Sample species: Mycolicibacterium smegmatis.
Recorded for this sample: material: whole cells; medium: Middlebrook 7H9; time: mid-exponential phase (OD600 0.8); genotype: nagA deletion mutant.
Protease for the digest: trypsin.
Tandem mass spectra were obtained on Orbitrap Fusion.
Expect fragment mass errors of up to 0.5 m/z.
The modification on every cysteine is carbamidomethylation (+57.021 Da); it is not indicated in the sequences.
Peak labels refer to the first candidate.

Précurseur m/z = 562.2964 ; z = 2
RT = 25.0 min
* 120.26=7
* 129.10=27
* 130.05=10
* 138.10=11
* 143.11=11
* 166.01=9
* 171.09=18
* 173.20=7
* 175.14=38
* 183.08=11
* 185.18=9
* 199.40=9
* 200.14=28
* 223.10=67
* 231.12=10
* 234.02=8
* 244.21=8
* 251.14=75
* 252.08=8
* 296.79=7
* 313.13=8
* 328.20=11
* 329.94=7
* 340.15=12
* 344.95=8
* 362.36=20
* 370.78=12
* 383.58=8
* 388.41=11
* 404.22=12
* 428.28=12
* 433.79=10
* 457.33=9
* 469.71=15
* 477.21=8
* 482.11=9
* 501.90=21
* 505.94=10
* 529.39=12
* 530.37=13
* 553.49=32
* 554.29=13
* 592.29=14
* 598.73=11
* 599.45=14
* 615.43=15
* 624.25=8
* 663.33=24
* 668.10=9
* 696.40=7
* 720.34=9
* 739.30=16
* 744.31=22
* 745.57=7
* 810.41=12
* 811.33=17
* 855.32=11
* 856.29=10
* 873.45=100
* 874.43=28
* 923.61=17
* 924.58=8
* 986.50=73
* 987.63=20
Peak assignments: 175.14 y1 +R, 615.43 y6, 744.31 y7 +E, 873.45 y8 +E, 986.50 y9 +L, 251.14 b2 +HL, 223.10 a2, 553.49 precursor-H2O^2+, 874.43 y8 iso1, 987.63 y9 iso1
Candidate sequences:
* HLEENLAAAR: very strong
Chemical formula: C47H78N16O16
Calculated mass: 1122.5782 Da
Precursor error: +0.1 ppm
Explained intensity: 43%
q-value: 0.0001
Measured neutral mass: 1122.578 Da
Order not shown by the fragments: N5-A9